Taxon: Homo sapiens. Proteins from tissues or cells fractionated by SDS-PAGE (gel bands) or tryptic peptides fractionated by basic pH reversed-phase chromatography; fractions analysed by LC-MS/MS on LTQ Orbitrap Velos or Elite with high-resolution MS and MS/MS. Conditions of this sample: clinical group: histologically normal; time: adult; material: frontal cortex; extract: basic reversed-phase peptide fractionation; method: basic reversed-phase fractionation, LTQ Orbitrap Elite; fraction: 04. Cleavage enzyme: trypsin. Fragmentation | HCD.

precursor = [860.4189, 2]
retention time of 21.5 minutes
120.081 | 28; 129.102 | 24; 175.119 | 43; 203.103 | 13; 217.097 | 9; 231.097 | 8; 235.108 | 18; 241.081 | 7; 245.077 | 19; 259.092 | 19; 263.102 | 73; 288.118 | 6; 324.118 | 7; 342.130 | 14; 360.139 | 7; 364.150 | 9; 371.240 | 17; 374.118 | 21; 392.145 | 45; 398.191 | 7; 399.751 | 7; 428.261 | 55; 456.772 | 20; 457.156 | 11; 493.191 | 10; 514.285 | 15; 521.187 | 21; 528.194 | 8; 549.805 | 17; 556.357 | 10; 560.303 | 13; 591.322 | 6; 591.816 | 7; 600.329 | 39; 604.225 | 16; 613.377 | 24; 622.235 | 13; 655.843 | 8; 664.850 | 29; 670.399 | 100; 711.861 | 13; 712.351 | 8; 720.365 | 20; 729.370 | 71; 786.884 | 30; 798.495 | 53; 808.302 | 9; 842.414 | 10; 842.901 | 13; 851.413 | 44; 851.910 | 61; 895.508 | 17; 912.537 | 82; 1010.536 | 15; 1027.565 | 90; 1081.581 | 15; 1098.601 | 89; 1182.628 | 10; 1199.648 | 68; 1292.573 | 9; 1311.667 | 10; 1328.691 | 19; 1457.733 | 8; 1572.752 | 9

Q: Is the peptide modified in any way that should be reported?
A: Yes, list deamidation on N7.

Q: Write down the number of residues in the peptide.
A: Peptide length = 16 residues.

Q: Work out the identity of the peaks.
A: 120.081 imm(F) | 175.119 y1 | 203.103 ET-CO internal | 231.097 ET internal | 235.108 a2 | 241.081 EE-H2O internal | 245.077 DE internal | 259.092 EE internal | 263.102 b2 | 288.118 TAN(deam) internal | 342.130 EET-H2O internal | 360.139 EET internal | 364.150 a3 | 371.240 y3 | 374.118 DEE internal | 392.145 b3 | 399.751 y8 2+ | 428.261 y4 | 456.772 y9 2+ | 493.191 a4 | 514.285 y10 2+ | 521.187 b4 | 549.805 y11 2+ | 556.357 y5 | 591.322 y12-H2O 2+ | 591.816 y12-NH3 2+ | 600.329 y12 2+ | 604.225 b5-H2O | 613.377 y6 | 622.235 b5 | 655.843 y13-H2O 2+ | 664.850 y13 2+ | 670.399 y7 | 720.365 y14-H2O 2+ | 729.370 y14 2+ | 786.884 y15 2+ | 798.495 y8 | 808.302 b7 | 851.413 p-H2O 2+ | 851.910 p-NH3 2+ | 895.508 y9-NH3 | 912.537 y9 | 1010.536 y10-NH3 | 1027.565 y10 | 1081.581 y11-NH3 | 1098.601 y11 | 1182.628 y12-NH3 | 1199.648 y12 | 1292.573 b12 | 1311.667 y13-NH3 | 1328.691 y13 | 1457.733 y14 | 1572.752 y15

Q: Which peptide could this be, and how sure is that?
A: FDEETAN(deam)NKGGKGPVR, confident, 99%